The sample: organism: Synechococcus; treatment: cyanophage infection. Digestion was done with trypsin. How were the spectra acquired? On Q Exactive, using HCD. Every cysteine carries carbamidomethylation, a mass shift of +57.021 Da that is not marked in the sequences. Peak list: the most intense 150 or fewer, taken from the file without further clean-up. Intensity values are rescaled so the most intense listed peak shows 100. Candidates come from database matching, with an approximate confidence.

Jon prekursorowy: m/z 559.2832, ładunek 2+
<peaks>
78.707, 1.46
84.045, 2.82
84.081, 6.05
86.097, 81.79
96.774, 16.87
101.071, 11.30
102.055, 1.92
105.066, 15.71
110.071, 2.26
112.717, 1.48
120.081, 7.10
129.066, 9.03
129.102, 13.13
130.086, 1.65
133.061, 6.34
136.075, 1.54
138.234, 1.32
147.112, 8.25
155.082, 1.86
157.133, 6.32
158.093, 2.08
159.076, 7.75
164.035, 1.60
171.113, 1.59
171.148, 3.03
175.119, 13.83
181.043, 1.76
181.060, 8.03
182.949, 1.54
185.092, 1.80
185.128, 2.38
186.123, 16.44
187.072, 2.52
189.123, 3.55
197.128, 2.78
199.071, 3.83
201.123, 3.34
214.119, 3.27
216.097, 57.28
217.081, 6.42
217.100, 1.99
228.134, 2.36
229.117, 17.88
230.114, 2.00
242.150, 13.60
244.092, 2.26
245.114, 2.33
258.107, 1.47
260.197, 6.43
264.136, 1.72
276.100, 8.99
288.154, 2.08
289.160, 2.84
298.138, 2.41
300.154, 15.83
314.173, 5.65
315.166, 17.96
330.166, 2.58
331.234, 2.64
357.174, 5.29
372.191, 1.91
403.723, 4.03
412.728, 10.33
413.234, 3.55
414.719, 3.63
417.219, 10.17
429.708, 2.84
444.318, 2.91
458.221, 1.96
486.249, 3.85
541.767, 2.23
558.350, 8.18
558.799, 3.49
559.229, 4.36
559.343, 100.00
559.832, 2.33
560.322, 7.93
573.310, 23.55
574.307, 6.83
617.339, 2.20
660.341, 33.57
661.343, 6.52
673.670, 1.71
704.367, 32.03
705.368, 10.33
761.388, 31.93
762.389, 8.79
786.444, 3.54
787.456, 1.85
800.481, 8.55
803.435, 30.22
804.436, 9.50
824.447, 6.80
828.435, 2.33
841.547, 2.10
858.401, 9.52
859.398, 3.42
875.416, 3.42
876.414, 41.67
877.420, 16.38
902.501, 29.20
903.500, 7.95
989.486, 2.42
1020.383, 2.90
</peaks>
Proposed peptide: GALDTSGVQNR (near certain, 99%)
PTMs: none
Intensity explained: 37%
Cleavages seen: 8 of 10
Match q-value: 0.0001
Order not fixed by the main ion series: G1-A2, G7-V8
Explained peaks: Q-NH3 immonium = 84.045 | L/I immonium = 86.097 | a2 = 101.071 | b2 = 129.066 | y1-NH3 = 158.093 | y1 = 175.119 | b3 = 242.150 | y2 = 289.160 | internal ALD = 300.154 | internal LDT = 330.166 | b4 = 357.174 | y7-H2O(2+) = 372.191 | y3 = 417.219 | y8-H2O(2+) = 429.708 | b5 = 458.221 | y9-H2O(2+) = 486.249 | y5 = 573.310 | y6 = 660.341 | y6 M+1 = 661.343 | y7 = 761.388 | y7 M+1 = 762.389 | y8-H2O = 858.401 | y8-H2O M+1 = 859.398 | y8 = 876.414 | y8 M+1 = 877.420 | y9 = 989.486